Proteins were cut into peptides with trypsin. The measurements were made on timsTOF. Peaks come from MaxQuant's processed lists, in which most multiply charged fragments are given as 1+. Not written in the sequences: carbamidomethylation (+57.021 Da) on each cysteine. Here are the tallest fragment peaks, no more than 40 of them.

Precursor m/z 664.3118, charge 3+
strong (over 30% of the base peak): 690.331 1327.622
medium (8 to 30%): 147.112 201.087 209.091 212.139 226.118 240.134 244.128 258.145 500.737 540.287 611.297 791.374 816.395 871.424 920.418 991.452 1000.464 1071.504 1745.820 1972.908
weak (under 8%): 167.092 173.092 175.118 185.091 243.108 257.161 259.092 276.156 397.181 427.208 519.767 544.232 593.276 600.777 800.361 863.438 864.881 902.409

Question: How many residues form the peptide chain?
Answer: Peptide length = 17 residues.

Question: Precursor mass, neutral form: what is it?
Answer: Taking the proton mass 1.00728 off the m/z and then multiplying by 3 gives 1989.914 Da.

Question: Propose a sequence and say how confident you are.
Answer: KREQEAEEAETPSTEEK
Confidence: 99%

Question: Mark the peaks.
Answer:
* 147.112 = y(1)
* 276.156 = y(2)
* 593.276 = y(5)
* 690.331 = y(6)
* 791.374 = y(7)
* 920.418 = y(8)
* 991.452 = y(9)
* 871.424 = b(7)
* 1000.464 = b(8)
* 500.737 = b(8)^2+
* 1071.504 = b(9)
* 600.777 = b(10)^2+
* 258.145 = y(2)-H2O
* 902.409 = y(8)-H2O
* 427.208 = b(7)-H2O^2+
* 173.092 = internal-EA-CO
* 185.091 = internal-PS
* 201.087 = internal-EA
* 259.092 = internal-EE

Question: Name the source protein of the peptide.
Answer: m7GpppX diphosphatase (Dcps, Q9DAR7), residues 11 to 27.

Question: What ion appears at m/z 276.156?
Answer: The peak at m/z 276.156 is y(2): the last 2 residues (EK), charge 1+.

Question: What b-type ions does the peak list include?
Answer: b7, b8, b9 and b10.